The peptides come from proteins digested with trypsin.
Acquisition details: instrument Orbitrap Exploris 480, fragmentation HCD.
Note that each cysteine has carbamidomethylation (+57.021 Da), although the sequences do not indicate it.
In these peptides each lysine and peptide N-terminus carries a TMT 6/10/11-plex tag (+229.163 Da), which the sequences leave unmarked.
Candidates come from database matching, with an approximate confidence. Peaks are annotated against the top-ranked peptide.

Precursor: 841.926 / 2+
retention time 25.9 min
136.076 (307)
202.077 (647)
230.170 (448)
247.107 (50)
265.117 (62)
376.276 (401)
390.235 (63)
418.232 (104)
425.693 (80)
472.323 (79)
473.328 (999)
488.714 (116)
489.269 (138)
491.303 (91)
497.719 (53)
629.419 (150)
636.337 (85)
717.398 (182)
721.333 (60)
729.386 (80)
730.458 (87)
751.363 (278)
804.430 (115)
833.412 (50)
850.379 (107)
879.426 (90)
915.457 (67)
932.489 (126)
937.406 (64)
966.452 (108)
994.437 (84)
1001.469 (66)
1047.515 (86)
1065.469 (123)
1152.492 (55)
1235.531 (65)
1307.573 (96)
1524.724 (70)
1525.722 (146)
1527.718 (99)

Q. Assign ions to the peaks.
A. y1+ 376.276 | y2+ 491.303 | y4+ 717.398 | y5+ 804.430 | y6+ 932.489 | y7+ 1047.515 | b2+ 418.232 | b3+ 489.269 | b4+ 636.337 | b5+ 751.363 | b6+ 879.426 | b7+ 966.452 | b10+ 1307.573 | y6-NH3+ 915.457 | a2+ 390.235 | parent-NH3++ 833.412 | intact tag 230.170

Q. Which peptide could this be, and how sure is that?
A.
- GMAFN(deam)QSPEDK: 99%

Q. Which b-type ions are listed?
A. b2, b3, b4, b5, b6, b7 and b10.

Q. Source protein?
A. HAD family hydrolase (EG352_13680, A0AAD0YY06, Chryseobacterium indologenes), residues 650 to 660; number of other genes with the same peptide: 2.